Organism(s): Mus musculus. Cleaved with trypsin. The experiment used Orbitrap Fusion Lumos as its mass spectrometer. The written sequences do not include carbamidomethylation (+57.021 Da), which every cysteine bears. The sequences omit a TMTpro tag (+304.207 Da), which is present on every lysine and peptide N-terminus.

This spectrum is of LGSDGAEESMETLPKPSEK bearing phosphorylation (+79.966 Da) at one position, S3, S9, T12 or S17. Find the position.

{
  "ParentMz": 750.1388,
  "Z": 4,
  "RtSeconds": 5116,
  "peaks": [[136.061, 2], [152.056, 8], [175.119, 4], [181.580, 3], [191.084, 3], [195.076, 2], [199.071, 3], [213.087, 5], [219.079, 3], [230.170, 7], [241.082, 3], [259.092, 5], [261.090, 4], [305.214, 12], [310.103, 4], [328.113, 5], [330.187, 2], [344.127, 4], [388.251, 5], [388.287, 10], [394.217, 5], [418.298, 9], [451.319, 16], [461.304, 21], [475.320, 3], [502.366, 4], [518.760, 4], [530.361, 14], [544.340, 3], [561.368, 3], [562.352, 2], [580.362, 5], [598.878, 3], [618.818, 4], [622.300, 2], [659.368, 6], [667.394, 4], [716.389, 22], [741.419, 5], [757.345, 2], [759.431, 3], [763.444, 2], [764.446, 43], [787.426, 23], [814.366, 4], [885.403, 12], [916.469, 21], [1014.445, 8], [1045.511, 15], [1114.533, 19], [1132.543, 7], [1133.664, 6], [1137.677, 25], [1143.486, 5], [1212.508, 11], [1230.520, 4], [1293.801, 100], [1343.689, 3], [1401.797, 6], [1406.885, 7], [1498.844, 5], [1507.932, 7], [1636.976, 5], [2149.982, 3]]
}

Site assignment: S3 (LGS[Phospho]DGAEESMETLPKPSEK). Take b_6 at 885.403, b_7 at 1014.445 and b_8 at 1143.486: this evidence fits S3 and not S9. Checked against b_6 at 885.403, b_7 at 1014.445 and y_8 at 1507.932: S3 fits, no fit for T12. On the basis of y_4 at 764.446, b_6 at 885.403 and y_6 at 1293.801, the site that fits is S3, not S17.

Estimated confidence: 99%
Explained peaks: 191.084 int(SM-CO), 219.079 int(SM), 241.082 int(EE-H2O), 259.092 int(EE), 261.090 int(ME), 305.214 tag ion, 418.298 b_1, 451.319 y_1, 475.320 b_2, 502.366 int(PK-CO), 530.361 int(PK), 544.340 b_3-H3PO4, 562.352 y_2-H2O, 580.362 y_2, 598.878 y_5^2, 659.368 b_4-H3PO4, 667.394 y_3, 716.389 b_5-H3PO4, 757.345 b_4, 764.446 y_4, 787.426 b_6-H3PO4, 814.366 b_5, 885.403 b_6, 916.469 b_7-H3PO4, 1014.445 b_7, 1045.511 b_8-H3PO4, 1132.543 b_9-H3PO4, 1143.486 b_8, 1212.508 b_9-H2O, 1230.520 b_9, 1293.801 y_6, 1406.885 y_7, 1507.932 y_8, 1636.976 y_9